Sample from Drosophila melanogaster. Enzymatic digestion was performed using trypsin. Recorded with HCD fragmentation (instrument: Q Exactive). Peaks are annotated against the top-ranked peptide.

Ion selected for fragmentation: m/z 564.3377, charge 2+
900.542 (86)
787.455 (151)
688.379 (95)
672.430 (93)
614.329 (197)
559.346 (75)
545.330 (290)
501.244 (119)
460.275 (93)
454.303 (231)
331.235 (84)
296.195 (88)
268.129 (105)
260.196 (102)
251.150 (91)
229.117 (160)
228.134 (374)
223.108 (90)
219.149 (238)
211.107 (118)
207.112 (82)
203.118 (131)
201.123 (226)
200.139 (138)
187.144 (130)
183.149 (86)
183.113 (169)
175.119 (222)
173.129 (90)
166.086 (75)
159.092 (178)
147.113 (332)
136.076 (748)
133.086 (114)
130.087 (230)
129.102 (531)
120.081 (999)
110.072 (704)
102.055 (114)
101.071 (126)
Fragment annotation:
| m/z | ion |
|---|---|
| 102.06 | imm. E |
| 129.10 | y1-H2O |
| 130.09 | y1-NH3 |
| 147.11 | y1 |
| 200.14 | a2 |
| 211.11 | b2-NH3 |
| 228.13 | b2 |
| 260.20 | y2 |
| 331.24 | y3 |
| 460.28 | y4 |
| 559.35 | y5 |
| 672.43 | y6 |
| 787.46 | y7 |
| 900.54 | y8 |
Interpretation: LNIDLVEALK (prob. 99%)
Elemental formula: C51H90N12O16 | Mass error: +0.9 ppm | Share of listed intensity explained: 30% | Bonds covered: 8 of 9 | Protein: Pyridoxal-dependent decarboxylase domain-containing protein 1 (Dmel\CG1486, Q9VRG8) | Location: 606-615 | Organism: Drosophila melanogaster | Measured neutral mass: 1126.661 Da | Residues the ladder does not order: L1-N2